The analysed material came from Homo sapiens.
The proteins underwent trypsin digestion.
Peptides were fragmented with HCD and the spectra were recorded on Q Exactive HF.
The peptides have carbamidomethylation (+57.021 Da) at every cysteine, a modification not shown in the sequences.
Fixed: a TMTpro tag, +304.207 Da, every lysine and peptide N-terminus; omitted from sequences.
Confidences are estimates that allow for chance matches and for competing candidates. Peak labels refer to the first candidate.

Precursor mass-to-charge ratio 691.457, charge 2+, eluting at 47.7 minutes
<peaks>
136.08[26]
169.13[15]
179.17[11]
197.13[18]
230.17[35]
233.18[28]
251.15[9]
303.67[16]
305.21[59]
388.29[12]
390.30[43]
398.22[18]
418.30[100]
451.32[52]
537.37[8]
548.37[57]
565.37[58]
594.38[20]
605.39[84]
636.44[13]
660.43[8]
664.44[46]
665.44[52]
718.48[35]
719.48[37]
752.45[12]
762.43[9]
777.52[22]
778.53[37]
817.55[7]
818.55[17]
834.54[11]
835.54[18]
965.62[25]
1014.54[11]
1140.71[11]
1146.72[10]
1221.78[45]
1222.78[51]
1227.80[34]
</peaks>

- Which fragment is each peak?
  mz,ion
451.32,y1
548.37,y2
605.39,y3
718.48,y4
817.55,y5
418.30,b1
565.37,b2
664.44,b3
777.52,b4
834.54,b5
390.30,a1
537.37,a2
636.44,a3
305.21,whole tag

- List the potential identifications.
  IFVLGPK
How sure: 90%
Alternatives: IFVIGPK (10%)
The sequence fits with Ile and with Leu.

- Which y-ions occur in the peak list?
  y1, y2, y3, y4 and y5.

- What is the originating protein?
  Elongation factor-like GTPase 1 (EFL1, Q7Z2Z2), residues 522 to 528 (shared; other genes: 1).